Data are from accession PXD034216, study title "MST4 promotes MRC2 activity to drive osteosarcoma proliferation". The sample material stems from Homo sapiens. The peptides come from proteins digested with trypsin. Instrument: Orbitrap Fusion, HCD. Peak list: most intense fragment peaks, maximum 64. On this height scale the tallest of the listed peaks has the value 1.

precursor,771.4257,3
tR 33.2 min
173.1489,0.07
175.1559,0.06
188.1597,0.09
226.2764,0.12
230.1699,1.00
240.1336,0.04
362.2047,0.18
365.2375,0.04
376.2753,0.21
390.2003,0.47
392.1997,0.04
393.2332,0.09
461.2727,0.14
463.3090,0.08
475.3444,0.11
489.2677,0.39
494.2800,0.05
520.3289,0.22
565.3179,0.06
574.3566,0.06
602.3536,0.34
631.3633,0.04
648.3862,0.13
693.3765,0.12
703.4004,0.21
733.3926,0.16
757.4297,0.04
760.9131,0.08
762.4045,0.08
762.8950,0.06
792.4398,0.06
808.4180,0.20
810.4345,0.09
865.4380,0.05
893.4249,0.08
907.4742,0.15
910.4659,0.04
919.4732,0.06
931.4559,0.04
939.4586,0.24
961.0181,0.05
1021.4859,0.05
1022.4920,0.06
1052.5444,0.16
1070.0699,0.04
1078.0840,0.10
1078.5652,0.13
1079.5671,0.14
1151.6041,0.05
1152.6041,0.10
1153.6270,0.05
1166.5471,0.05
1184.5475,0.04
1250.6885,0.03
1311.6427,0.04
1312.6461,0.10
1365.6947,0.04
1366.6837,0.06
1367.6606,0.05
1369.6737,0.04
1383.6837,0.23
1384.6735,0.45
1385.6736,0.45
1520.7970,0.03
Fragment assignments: 376.2753 -> y1, 475.3444 -> y2, 703.4004 -> y8++, 760.9131 -> y9++, 393.2332 -> b1, 494.2800 -> b2, 565.3179 -> b3, 693.3765 -> b4, 792.4398 -> b5, 907.4742 -> b6, 910.4659 -> b12-H2O++, 365.2375 -> a1, 230.1699 -> whole tag
Match: (+229.16)-YTAQVDAEEK(+229.16)EDVK(+229.16) - 99%
PTMs: a TMT 6/10/11-plex tag on the N-terminus, a TMT 6/10/11-plex tag on K10 and a TMT 6/10/11-plex tag on K14
Calculated monoisotopic mass: 2311.2516 Da
Explained intensity: 27%
Bond coverage: 8 of 13
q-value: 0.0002
From protein: ATP synthase peripheral stalk subunit d, mitochondrial (ATP5PD, O75947)
Location: 86-99
Observed mass: 2311.255 Da
Order not shown by the fragments: A7-D12